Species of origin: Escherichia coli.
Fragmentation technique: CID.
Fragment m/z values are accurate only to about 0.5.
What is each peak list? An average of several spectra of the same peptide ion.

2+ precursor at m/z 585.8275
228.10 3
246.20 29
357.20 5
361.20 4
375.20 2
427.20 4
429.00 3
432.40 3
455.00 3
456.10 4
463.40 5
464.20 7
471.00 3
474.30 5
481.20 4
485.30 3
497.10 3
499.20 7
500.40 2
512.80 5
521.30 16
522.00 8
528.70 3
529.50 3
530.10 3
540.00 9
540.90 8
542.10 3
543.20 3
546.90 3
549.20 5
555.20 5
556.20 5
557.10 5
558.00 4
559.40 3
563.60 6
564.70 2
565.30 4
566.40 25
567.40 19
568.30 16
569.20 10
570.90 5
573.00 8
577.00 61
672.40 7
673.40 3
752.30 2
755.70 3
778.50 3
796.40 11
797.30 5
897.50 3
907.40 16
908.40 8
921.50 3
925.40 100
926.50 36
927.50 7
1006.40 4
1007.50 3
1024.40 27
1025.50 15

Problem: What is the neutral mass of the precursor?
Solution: A neutral mass of 1169.640 Da follows from (m/z − 1.00728) × 2.

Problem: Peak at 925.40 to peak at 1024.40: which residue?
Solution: Difference 99.00, in line with valine (V) (residue mass 99.07).

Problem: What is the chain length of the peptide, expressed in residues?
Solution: It has 10 residues.

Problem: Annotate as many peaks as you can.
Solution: y2-H2O (228.10), y2 (246.20), y3-H2O (357.20), y3 (375.20), y8++ (464.20), y4 (474.30), b4-H2O (481.20), b4 (499.20), b4 iso1 (500.40), y9++ (521.30), p-H2O++ (577.00), y6 (672.40), y6 iso1 (673.40), b7 (796.40), b7 iso1 (797.30), b8-H2O (907.40), b8 (925.40), b8 iso1 (926.50), b9-H2O (1006.40), b9 (1024.40), b9 iso1 (1025.50)

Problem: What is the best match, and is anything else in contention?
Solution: ENVRPTVEVK
Probability: 99%

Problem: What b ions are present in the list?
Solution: b4, b7, b8 and b9.

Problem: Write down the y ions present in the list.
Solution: y2, y3, y4, y6, y8 and y9.

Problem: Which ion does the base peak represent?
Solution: The peak at m/z 925.40 is b8: the first 8 residues (ENVRPTVE), charge 1+.

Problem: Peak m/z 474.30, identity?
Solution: At m/z 474.30 the ion is y4, which denotes the last 4 residues (VEVK), charge 1+.